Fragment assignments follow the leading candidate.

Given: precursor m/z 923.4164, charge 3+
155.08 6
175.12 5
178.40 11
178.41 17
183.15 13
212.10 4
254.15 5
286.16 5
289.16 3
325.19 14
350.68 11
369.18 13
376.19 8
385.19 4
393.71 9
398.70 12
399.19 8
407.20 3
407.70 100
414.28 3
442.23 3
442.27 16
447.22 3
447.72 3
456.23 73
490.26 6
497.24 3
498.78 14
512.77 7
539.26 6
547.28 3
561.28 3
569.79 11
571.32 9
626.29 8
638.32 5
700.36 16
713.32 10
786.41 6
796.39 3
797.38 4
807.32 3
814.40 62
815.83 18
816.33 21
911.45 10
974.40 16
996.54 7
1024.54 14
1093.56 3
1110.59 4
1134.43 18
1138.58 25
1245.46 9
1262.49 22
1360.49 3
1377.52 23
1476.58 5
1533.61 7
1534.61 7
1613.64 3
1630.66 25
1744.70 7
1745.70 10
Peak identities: nothing assigned
Possible peptides: no confident match
Measured neutral mass: 2767.227 Da

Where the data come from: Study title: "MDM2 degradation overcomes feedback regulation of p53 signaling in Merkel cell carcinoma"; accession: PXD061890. Sample from Homo sapiens. Cleaved with trypsin. Run on Orbitrap Fusion Lumos, fragmented with HCD.